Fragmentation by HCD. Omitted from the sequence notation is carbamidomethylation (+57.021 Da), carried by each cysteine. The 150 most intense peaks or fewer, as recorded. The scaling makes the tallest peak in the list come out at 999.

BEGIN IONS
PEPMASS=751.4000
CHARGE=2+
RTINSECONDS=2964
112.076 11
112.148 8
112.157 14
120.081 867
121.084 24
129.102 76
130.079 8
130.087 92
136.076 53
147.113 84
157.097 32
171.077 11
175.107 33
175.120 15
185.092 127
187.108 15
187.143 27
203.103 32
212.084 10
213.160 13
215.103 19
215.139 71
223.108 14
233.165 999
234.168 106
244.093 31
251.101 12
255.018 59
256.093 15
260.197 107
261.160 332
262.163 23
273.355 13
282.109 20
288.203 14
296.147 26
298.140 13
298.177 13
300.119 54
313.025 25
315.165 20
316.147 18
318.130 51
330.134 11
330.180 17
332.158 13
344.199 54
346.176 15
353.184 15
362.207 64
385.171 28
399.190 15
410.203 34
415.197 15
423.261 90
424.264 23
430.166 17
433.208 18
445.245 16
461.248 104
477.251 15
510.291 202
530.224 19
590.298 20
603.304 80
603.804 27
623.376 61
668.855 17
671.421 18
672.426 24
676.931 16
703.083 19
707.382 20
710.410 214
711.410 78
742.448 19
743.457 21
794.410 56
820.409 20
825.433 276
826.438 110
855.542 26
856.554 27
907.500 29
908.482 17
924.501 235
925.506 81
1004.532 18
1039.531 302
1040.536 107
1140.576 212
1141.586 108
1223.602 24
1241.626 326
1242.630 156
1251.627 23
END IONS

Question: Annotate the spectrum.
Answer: 120.081 imm(F), 121.084 imm(F) iso1, 129.102 y(1)-18, 130.087 y(1)-17, 136.076 imm(Y), 147.113 y(1), 175.107 TT-28 internal, 185.092 TT-18 internal, 187.108 DV-28 internal, 187.143 LT-28 internal, 203.103 TT internal, 215.103 DV internal, 215.139 LT internal, 223.108 SY-28 internal, 233.165 a(2), 234.168 a(2) iso1, 251.101 SY internal, 260.197 y(2), 261.160 b(2), 262.163 b(2) iso1, 300.119 TTD-18 internal, 318.130 TTD internal, 344.199 b(3)-18, 362.207 b(3), 423.261 y(3), 424.264 y(3) iso1, 445.245 b(4)-18, 510.291 y(4), 623.376 y(5), 668.855 y(12)-18^2+, 710.410 y(6), 711.410 y(6) iso1, 825.433 y(7), 826.438 y(7) iso1, 924.501 y(8), 925.506 y(8) iso1, 1039.531 y(9), 1040.536 y(9) iso1, 1140.576 y(10), 1141.586 y(10) iso1, 1241.626 y(11), 1242.630 y(11) iso1

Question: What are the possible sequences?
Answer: FLTTDVDSLSYLK
Confidence: high, 90%
Other candidates: none in contention

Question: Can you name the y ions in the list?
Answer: y1, y2, y3, y4, y5, y6, y7, y8, y9, y10 and y11.

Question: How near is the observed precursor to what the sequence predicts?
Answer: The m/z calculates to 751.3929, so the error is +9.5 ppm.